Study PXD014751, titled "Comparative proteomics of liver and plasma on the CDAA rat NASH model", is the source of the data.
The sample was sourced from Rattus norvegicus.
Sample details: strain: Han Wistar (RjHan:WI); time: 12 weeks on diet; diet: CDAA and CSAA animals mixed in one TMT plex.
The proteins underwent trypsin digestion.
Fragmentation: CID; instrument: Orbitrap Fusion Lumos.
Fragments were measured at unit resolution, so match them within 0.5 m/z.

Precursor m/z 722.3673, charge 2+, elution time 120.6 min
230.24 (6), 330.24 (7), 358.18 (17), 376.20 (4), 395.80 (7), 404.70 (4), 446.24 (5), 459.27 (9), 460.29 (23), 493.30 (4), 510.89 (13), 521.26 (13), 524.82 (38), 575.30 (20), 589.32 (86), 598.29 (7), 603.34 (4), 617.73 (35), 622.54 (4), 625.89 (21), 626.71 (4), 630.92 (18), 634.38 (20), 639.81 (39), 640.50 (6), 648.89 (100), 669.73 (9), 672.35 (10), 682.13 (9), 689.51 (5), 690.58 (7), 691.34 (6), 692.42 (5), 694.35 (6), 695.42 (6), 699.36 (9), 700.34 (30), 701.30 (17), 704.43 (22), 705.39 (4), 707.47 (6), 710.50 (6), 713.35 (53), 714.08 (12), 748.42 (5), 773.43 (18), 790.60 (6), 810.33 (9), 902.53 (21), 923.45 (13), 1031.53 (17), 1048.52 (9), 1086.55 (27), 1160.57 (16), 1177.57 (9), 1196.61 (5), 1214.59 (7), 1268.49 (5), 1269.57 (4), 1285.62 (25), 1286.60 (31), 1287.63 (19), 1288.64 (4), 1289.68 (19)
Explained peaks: 810.33: y6; 923.45: y7; 1086.55: y8; 358.18: b1; 521.26: b2; 634.38: b3; 790.60: b4; 460.29: b5++; 1048.52: b6; 1177.57: b7; 589.32: b7++; 639.81: b8++; 773.43: b4-NH3; 902.53: b5-NH3; 1031.53: b6-NH3; 1160.57: b7-NH3; 330.24: a1; 493.30: a2; 524.82: b6++ or y4; 713.35: precursor-H2O++
Call: [TMT6plex]-QYLREEETF
Estimated confidence: firm
Formula: C62[13C]4H99N14[15N]O21 | Calculated mass: 1442.7244 Da | Explained intensity: 44% | Bonds covered: 8 of 8 | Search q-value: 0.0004 | Source protein: 3-hydroxyisobutyrate dehydrogenase, mitochondrial (Hibadh, P29266) | Position in protein: 327-335 | Species: Rattus norvegicus | Neutral mass: 1442.720 Da | Peptide ends: one end was not made by the enzyme | Order not fixed by the main ion series: none